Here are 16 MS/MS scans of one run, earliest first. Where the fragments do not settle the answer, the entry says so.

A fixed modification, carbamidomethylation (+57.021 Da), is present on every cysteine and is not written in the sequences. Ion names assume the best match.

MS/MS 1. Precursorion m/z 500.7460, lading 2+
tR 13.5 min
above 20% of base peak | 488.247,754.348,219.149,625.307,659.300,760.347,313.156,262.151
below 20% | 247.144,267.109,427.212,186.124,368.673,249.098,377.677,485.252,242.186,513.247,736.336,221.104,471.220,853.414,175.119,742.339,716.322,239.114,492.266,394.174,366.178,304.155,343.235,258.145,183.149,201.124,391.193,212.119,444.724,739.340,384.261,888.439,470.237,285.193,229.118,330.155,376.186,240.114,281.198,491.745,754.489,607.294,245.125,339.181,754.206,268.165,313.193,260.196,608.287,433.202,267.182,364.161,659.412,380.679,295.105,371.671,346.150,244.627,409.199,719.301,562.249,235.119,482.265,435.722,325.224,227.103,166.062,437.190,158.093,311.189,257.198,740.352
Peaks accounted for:
y4 488.25
y6 754.35
a2 219.15
y5 625.31
y5(2+) 313.16
y2 262.15
b2 247.14
int(EH) 267.11
y7(2+) 427.21
y6-H2O(2+) 368.67
int(EH-H2O) 249.10
y6(2+) 377.68
a4 485.25
b4 513.25
y6-H2O 736.34
y4-NH3 471.22
y7 853.41
y1 175.12
int(EH-CO) 239.11
int(VEH) 366.18
y5-H2O(2+) 304.16
int(VE-CO) 201.12
y3 391.19
b6 739.34
y4-H2O 470.24
int(VE) 229.12
b3 376.19
p-H2O(2+) 491.75
y5-H2O 607.29
y2-NH3 245.13
int(EHP) 364.16
int(EHP-H2O) 346.15
y4(2+) 244.63
int(HP) 235.12
int(PE) 227.10
y1-NH3 158.09
Proposed peptide: FVEHPESR
Confidence in the match: 0.99
Other possibilities: -

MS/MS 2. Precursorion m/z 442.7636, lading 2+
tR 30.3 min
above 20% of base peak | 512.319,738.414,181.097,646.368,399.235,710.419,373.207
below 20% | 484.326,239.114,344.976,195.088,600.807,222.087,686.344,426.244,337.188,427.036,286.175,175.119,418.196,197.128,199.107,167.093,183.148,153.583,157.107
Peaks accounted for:
b4 512.32
b6 738.41
b3 399.24
y6-H2O 710.42
y3 373.21
a4 484.33
Proposed peptide: RIEIPEK
Confidence in the match: 0.80
Other possibilities: -

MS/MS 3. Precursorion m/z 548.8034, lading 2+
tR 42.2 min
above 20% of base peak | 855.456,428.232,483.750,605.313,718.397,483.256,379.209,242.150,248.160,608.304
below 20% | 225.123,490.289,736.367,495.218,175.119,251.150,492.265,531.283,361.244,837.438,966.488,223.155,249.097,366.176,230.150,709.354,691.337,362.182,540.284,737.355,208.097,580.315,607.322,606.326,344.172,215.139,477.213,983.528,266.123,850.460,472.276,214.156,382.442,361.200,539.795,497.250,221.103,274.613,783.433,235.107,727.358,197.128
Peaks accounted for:
y7 855.46
y7(2+) 428.23
y8-NH3(2+) 483.75
y5 605.31
y6 718.40
y8-H2O(2+) 483.26
b3 379.21
b2 242.15
y2 248.16
b2-NH3 225.12
y4 490.29
b6 736.37
int(HIDE) 495.22
int(HI) 251.15
y8(2+) 492.27
y3 361.24
y7-H2O 837.44
y8-NH3 966.49
int(HI-CO) 223.16
int(HID) 366.18
y2-H2O 230.15
b3-NH3 362.18
p-NH3(2+) 540.28
b5 607.32
int(LT) 215.14
y8 983.53
int(QH) 266.12
y4-H2O 472.28
a2 214.16
b3-H2O 361.20
p-H2O(2+) 539.80
int(LT-H2O) 197.13
Proposed peptide: IQHIDELTK
Confidence in the match: 0.99
Other possibilities: -

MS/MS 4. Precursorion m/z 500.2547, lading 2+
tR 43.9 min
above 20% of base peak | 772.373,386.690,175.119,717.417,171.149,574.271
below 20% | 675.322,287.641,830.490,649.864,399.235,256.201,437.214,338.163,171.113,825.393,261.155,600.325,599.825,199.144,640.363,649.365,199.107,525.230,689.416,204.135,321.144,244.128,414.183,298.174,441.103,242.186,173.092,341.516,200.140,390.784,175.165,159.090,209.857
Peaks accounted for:
y6 772.37
y6(2+) 386.69
y1 175.12
y4 574.27
y5 675.32
y4(2+) 287.64
y3 437.21
y5(2+) 338.16
int(GI) 171.11
b8 825.39
int(PT) 199.11
a3 200.14
Proposed peptide: GGIPTHFDR
Confidence in the match: 0.99
Other possibilities: -

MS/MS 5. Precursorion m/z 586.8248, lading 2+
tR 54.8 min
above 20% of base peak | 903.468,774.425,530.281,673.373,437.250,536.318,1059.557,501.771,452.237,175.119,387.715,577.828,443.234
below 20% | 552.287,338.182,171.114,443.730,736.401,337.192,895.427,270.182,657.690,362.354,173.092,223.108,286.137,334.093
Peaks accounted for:
y7 903.47
y6 774.43
y9(2+) 530.28
y5 673.37
y3 437.25
y4 536.32
y9 1059.56
y8(2+) 501.77
y7(2+) 452.24
y1 175.12
y6(2+) 387.72
y7-H2O(2+) 443.23
y2 338.18
b2 171.11
b7 736.40
y5(2+) 337.19
b3 270.18
int(GVE) 286.14
Proposed peptide: LGVETHVVYR
Confidence in the match: 0.99
Other possibilities: -

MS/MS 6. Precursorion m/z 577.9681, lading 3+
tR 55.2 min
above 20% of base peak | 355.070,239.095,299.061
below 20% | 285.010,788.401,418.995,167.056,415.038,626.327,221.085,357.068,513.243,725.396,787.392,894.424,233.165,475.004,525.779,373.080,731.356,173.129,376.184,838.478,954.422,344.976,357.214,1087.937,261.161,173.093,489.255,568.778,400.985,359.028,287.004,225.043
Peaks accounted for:
y5 626.33
y4 513.24
y6 725.40
b8 894.42
b7 731.36
y3 376.18
y7 838.48
Proposed peptide: LKESSDAYIVIHNDK
Confidence in the match: 0.90
Other possibilities: -

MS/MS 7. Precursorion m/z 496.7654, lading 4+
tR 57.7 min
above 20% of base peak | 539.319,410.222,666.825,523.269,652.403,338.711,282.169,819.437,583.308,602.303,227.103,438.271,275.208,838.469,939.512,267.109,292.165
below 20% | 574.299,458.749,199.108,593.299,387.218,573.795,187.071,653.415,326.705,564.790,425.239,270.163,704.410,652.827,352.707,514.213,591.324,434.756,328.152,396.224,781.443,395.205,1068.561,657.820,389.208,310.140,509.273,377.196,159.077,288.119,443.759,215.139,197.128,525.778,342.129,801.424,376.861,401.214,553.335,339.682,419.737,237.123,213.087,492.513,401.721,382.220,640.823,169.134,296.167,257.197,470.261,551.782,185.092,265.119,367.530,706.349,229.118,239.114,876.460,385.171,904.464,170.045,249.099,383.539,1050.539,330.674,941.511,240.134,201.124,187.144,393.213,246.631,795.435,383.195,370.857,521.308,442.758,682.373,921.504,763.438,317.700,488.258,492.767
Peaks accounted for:
y4 539.32
b7(2+) 410.22
b12(2+) 666.83
b9(2+) 523.27
y5 652.40
b7 819.44
y10(2+) 583.31
b11(2+) 602.30
int(PE) 227.10
y3 438.27
y2 275.21
y7 838.47
y8 939.51
b2 267.11
int(YK) 292.17
b5-NH3 574.30
b8(2+) 458.75
int(PE-CO) 199.11
b11-H2O(2+) 593.30
b10(2+) 573.80
int(GE) 187.07
y5(2+) 326.71
b10-H2O(2+) 564.79
int(PVLD) 425.24
y4(2+) 270.16
b6 704.41
b6(2+) 352.71
int(PETGE) 514.21
b5 591.32
int(PET) 328.15
y6 781.44
b3 395.21
y9 1068.56
b12-H2O(2+) 657.82
y10(3+) 389.21
int(PET-H2O) 310.14
b3-H2O 377.20
int(TG) 159.08
int(ETG) 288.12
int(IT) 215.14
int(PV) 197.13
y9-H2O(2+) 525.78
int(DPE) 342.13
b7-H2O 801.42
b7-H2O(2+) 401.21
y7(2+) 419.74
int(TY-CO) 237.12
int(DP) 213.09
p-NH3(4+) 492.51
y6-H2O(2+) 382.22
y11(2+) 640.82
int(PV-CO) 169.13
b5(2+) 296.17
y2-H2O 257.20
y8(2+) 470.26
int(DP-CO) 185.09
int(TY) 265.12
int(LD) 229.12
a2 239.11
int(PETG) 385.17
b2-H2O 249.10
y9-H2O 1050.54
int(LD-CO) 201.12
int(IT-CO) 187.14
int(TYK) 393.21
b4(2+) 246.63
y4-H2O 521.31
y8-H2O 921.50
y6-H2O 763.44
y5-H2O(2+) 317.70
p-NH3(4+)+i 492.77
Proposed peptide: HEKPVLDPETGEITYKK
Confidence in the match: 0.99
Other possibilities: -

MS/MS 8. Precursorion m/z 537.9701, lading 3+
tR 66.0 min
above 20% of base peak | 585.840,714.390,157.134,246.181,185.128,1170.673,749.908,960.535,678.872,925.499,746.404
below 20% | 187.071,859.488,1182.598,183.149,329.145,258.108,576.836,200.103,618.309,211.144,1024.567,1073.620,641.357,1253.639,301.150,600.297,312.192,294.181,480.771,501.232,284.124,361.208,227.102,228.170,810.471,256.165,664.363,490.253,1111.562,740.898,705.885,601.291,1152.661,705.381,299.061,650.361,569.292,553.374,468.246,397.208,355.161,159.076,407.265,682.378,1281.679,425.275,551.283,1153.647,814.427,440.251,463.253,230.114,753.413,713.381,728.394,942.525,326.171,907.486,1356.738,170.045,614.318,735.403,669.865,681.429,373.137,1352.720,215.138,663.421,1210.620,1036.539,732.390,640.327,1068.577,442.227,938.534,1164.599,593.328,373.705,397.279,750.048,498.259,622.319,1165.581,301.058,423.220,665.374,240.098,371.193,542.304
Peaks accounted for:
y10(2+) 585.84
y13(2+) 714.39
a2 157.13
y2 246.18
b2 185.13
y10 1170.67
y14(2+) 749.91
y8 960.54
y12(2+) 678.87
y6 746.40
int(GE) 187.07
y7 859.49
int(PL-CO) 183.15
int(AAGE) 329.15
int(QE) 258.11
y10-H2O(2+) 576.84
int(AAG) 200.10
y5 618.31
int(PL) 211.14
y9 1073.62
y11-H2O(2+) 641.36
y5-H2O 600.30
int(PLT) 312.19
int(PLT-H2O) 294.18
y8(2+) 480.77
int(KQED) 501.23
int(GEP) 284.12
y3 361.21
int(EP) 227.10
a3 228.17
b3 256.17
y4 490.25
y14-H2O(2+) 740.90
y13-H2O(2+)+i 705.89
y10-H2O 1152.66
y13-H2O(2+) 705.38
y11(2+) 650.36
int(PLTIK) 553.37
int(GEPL) 397.21
int(AGEP) 355.16
int(GE-CO) 159.08
int(PLTI) 425.28
y10-NH3 1153.65
int(QE-CO) 230.11
b8 753.41
y6-H2O 728.39
y8-H2O 942.53
y12 1356.74
b8-H2O 735.40
y12-H2O(2+) 669.87
int(PLTIKQ) 681.43
int(QED) 373.14
int(LT) 215.14
b5 442.23
y6(2+) 373.71
int(QE-H2O) 240.10
Proposed peptide: IAAGEPLTIKQEDVK
Confidence in the match: 0.99
Other possibilities: -

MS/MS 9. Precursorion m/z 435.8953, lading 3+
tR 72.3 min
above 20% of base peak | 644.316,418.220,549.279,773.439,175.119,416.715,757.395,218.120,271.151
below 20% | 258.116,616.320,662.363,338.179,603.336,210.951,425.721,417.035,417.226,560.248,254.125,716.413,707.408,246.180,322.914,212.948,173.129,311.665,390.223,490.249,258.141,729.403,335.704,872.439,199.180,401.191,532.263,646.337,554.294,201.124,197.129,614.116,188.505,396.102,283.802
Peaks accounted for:
b5 644.32
b3 418.22
y4 549.28
y1 175.12
b6 757.40
y3(2+) 218.12
b2 271.15
a5 616.32
y5 662.36
y2 338.18
y3-H2O 417.23
b2-NH3 254.13
a3 390.22
b4(2+) 258.14
a6 729.40
b3-NH3 401.19
Proposed peptide: NRFPELNPYR
Confidence in the match: 0.99
Other possibilities: -

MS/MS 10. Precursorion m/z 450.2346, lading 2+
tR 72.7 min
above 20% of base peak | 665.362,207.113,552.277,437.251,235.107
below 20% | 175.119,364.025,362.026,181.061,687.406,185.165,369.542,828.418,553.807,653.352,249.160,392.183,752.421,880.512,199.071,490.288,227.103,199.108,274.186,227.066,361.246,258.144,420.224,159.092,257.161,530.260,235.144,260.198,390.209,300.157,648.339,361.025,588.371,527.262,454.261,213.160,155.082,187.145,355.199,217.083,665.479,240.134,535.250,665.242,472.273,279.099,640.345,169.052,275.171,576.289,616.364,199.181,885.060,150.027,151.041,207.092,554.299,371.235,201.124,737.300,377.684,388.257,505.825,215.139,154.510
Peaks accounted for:
y5 665.36
a2 207.11
y4 552.28
y3 437.25
b2 235.11
y1 175.12
y6 828.42
int(YLD) 392.18
y2 274.19
y3-NH3 420.22
y2-NH3 257.16
y5-NH3 648.34
y4-NH3 535.25
int(DY) 279.10
Proposed peptide: AYLDYVR
Confidence in the match: 0.99
Other possibilities: -

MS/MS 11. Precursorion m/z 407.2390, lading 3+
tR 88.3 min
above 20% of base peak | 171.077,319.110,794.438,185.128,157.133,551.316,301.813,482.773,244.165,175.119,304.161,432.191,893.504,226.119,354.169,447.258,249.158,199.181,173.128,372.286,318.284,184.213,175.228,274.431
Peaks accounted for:
y7 794.44
y5 551.32
y9(2+) 482.77
y8 893.50
y8(2+) 447.26
Proposed peptide: AALAVDKFLSGK
Confidence in the match: 0.90
Other possibilities: -

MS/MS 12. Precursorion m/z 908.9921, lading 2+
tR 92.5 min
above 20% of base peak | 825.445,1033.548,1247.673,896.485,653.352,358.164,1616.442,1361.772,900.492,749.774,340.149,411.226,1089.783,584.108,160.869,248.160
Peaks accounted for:
y7 825.45
y9 1033.55
y11 1247.67
y8 896.49
b6-H2O 653.35
b3 358.16
b3-H2O 340.15
y2 248.16
Proposed peptide: EIDVLTIHAPLTHETK
Confidence in the match: 0.90
Other possibilities: -

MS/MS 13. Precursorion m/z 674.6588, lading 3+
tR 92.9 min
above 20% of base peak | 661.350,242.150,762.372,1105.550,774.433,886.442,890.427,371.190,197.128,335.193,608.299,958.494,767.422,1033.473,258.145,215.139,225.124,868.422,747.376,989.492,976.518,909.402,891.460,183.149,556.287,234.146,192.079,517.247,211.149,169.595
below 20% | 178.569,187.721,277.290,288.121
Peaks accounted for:
y6 762.37
b9 886.44
y7 890.43
y3 335.19
b10 1033.47
b9-H2O 868.42
y8 989.49
y2 234.15
b10(2+) 517.25
Proposed peptide: GVLHTTGGYM(+15.99)VQTYYTSK
Confidence in the match: 0.90
Other possibilities: -

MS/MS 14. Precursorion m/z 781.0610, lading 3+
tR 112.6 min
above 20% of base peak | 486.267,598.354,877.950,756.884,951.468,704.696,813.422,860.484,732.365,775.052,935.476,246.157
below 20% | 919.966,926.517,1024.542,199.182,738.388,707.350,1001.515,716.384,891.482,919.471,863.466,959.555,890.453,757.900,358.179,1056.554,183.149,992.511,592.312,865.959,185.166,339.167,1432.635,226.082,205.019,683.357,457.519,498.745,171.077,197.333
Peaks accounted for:
y8(2+) 486.27
y15(2+) 877.95
y13(2+) 756.88
y16(2+) 951.47
y18(3+) 704.70
y14(2+) 813.42
p-H2O(3+) 775.05
y2 246.16
b17(2+)+i 919.97
y18-CH4SO(2+) 1024.54
y12(2+) 707.35
b17(2+) 919.47
y3-NH3 358.18
y18(2+) 1056.55
y10(2+) 592.31
Proposed peptide: AGTPLM(+15.99)EIVTEPDIRTPEEAR
Confidence in the match: 0.99
Other possibilities: -

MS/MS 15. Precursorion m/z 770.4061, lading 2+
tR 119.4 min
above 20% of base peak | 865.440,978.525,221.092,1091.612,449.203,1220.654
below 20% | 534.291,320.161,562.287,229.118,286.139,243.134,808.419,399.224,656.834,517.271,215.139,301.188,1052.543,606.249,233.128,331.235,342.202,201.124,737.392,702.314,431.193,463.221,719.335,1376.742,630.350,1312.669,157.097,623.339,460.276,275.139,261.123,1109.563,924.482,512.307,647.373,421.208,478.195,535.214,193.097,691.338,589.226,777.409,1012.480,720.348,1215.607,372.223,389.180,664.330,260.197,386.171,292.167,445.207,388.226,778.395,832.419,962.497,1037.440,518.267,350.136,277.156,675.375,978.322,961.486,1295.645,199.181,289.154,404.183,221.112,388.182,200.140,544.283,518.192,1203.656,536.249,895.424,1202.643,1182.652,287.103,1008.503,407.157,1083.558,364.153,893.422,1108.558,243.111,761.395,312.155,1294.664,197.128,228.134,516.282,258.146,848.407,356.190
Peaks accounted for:
y8 865.44
y9 978.53
b2 221.09
y10 1091.61
b4 449.20
y11 1220.65
a5 534.29
b3 320.16
b5 562.29
int(VE) 229.12
int(GVE) 286.14
int(EL) 243.13
y7 808.42
int(GVEL) 399.22
int(EL-CO) 215.14
y3 331.24
int(VEL) 342.20
int(VE-CO) 201.12
b4-H2O 431.19
y13 1376.74
int(GV) 157.10
y5 623.34
y4 460.28
a6 647.37
a4 421.21
int(ANYE) 478.20
a2 193.10
y2 260.20
a3 292.17
b6 675.38
y11-H2O+i 1203.66
y11-H2O 1202.64
int(NYE) 407.16
int(YEA) 364.15
p-H2O(2+) 761.40
y8-NH3 848.41
Proposed peptide: YGVELIGANYEAIK
Confidence in the match: 0.99
Other possibilities: -

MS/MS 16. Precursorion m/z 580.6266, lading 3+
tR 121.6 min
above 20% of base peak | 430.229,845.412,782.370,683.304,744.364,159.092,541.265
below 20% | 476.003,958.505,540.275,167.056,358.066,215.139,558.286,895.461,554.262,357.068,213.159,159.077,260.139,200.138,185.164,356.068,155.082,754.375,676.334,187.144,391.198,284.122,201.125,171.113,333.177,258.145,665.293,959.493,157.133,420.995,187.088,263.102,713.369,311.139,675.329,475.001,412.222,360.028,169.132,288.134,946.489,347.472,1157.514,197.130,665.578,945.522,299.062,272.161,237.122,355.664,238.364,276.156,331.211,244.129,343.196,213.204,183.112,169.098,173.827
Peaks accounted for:
y4 430.23
y7 845.41
b6 782.37
b5 683.30
y6 744.36
immonium W 159.09
y5-NH3 541.27
y8 958.51
y5-H2O 540.28
int(LT) 215.14
y5 558.29
b7 895.46
b4 554.26
int(VL) 213.16
int(TW-CO) 260.14
int(VL-CO) 185.16
int(PG) 155.08
a6 754.38
int(LT-CO) 187.14
b3 391.20
int(PGE) 284.12
y3 333.18
y2-H2O 258.15
b5-H2O 665.29
int(DF) 263.10
int(FY) 311.14
y11(2+) 675.33
y4-H2O 412.22
int(TW) 288.13
int(LT-H2O) 197.13
y2 276.16
b2 244.13
Proposed peptide: KDFYEVLTWQPGEK
Confidence in the match: 0.99
Other possibilities: -

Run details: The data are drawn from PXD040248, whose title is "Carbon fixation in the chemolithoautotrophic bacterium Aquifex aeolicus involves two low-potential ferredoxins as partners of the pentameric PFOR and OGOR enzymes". The sample originates from Aquifex aeolicus. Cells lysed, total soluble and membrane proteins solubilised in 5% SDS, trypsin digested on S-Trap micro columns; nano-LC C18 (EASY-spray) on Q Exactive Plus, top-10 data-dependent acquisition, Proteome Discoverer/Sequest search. Sample details: strain: VF5; material: cells; medium: SME mineral medium with H2/CO2 and thiosulfate; time: late exponential phase; extract: soluble fraction. The protease here was trypsin. Which fragmentation method? HCD.